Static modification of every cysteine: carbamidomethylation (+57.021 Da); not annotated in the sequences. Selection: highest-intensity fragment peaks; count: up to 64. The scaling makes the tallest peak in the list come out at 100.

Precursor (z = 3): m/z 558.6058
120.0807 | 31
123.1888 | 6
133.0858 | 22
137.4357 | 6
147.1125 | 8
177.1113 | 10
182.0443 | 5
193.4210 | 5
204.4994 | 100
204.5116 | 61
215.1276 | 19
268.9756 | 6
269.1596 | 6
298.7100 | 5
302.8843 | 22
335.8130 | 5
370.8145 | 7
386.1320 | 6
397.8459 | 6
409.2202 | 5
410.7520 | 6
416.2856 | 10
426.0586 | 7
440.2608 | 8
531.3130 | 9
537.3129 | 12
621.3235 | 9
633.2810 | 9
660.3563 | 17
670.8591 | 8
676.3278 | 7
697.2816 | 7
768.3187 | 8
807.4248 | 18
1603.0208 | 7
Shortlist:
1. ADM(+15.99)VIEAVFEDLGVK and a sodium ion in place of a proton (+21.982 Da), position not fixed by the fragments, 90%
Organism: Mus musculus
Precursor neutral mass: 1672.796 Da
Interpreted peaks:
| m/z | ion |
|---|---|
| 147.1125 | y1 +K |
| 416.2856 | y4 +LGV |
| 531.3130 | y5 +D |
| 660.3563 | y6 +E |
| 807.4248 | y7 +F |
| 621.3235 | y11 2+ |
| 670.8591 | y12 2+ +V |
| 697.2816 | b6 |
| 768.3187 | b7 +A |
| 633.2810 | b6-CH4SO |
| 120.0807 | imm(F) |

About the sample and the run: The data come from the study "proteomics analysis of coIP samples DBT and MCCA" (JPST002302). Material from Mus musculus was analysed. Experimental condition: genotype: wild type; treatment: IgG control pull-down. Enzyme: trypsin. The instrument in this experiment was Q Exactive; ions were fragmented by HCD.